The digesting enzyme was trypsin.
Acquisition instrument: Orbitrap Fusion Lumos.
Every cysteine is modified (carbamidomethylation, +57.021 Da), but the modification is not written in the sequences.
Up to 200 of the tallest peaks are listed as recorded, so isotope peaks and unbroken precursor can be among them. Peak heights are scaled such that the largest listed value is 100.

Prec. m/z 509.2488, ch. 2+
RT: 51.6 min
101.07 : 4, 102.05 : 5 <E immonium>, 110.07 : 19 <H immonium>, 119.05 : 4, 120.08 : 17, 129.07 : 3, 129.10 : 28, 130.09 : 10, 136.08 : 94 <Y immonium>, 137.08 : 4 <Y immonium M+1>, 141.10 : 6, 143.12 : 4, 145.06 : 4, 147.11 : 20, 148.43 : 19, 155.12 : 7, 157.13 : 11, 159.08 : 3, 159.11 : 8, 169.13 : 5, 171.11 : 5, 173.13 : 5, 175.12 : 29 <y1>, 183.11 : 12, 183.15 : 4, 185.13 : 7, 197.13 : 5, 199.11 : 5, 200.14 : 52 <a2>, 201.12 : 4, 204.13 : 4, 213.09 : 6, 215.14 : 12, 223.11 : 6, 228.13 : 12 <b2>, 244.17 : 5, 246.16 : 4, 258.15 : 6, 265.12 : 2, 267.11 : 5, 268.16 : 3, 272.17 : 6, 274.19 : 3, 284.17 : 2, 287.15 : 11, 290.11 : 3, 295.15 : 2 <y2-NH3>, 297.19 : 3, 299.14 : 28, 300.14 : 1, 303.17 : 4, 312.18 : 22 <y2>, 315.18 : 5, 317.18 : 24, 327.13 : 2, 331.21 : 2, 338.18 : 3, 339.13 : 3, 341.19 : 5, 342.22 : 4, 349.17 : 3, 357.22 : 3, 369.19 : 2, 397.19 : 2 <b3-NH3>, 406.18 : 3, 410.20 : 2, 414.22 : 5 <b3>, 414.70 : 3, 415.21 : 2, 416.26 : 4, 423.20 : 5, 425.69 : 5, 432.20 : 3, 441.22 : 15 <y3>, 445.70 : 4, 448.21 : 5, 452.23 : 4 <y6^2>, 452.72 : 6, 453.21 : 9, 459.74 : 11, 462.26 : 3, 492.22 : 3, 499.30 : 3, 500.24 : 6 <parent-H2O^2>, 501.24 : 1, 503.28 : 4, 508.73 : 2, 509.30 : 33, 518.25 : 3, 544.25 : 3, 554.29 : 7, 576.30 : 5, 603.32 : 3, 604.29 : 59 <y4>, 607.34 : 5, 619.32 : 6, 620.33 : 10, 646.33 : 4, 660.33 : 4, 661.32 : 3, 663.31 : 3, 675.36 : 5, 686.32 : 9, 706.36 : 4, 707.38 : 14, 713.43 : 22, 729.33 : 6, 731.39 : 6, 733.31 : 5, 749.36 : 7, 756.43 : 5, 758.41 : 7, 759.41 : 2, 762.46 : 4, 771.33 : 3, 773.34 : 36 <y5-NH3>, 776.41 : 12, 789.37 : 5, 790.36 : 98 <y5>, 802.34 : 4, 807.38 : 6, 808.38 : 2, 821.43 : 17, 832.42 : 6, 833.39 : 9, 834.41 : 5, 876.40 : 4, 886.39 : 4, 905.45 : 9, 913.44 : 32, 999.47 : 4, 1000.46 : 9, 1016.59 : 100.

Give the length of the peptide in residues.
A total of 7 residues.

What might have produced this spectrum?
NLWYEHR (99%)

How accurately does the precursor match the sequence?
Calculated m/z 509.2487 implies an error of +0.2 ppm.

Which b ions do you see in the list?
b2 and b3.

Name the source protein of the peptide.
Isocitrate dehydrogenase [NADP] (g.34857, A0A1B6GLY1, Cuerna arida), residues 241 to 247.